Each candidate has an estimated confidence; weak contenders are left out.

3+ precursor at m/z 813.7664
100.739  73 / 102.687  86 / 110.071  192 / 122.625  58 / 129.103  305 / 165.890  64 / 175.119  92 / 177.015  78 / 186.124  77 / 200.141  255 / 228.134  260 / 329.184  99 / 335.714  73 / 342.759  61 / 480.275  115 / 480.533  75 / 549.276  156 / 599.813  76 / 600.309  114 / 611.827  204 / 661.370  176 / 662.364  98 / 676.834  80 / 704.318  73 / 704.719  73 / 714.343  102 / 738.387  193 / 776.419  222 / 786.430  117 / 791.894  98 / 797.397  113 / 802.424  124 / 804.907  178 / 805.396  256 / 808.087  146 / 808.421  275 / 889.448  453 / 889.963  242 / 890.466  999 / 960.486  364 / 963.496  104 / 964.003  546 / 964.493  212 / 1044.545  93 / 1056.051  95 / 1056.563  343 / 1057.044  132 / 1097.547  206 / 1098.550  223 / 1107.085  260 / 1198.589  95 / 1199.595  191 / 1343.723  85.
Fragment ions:
175.119,y1
889.448,y10
960.486,y11
1097.547,y12
549.276,y12 2+
1198.589,y13
889.963,y19 2+
963.496,y20 2+
1056.051,y22 2+
228.134,b2
329.184,b3
661.370,b6
200.141,a2
808.087,p-NH3 3+
110.071,imm H
808.421,p-NH3 3+ M+1
1098.550,y12 M+1
Sequences that fit: {"NLTGKFPDAVVVTHAGGGNVTGTAR": "good, 90%"}
Mods: none | Theoretical neutral mass: 2438.2666 Da | Matched intensity: 36% | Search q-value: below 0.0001 | Protein: Threonine synthase (DEACI_0848, A0A8S0XAP4) | Position in protein: 224-248 | Stretches of unproven order: N1-L2, G4-K5, P7-V12, G16-A24

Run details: This one is from Acididesulfobacillus acetoxydans. Recorded for this sample: strain: DSM 29876; material: cells; medium: anoxic basal medium with glycerol and yeast extract; time: mid-exponential phase; treatment: nitrate as electron acceptor (20 mM nitrate). Digestion was done with trypsin. Instrument and fragmentation method: Orbitrap Exploris 480, HCD.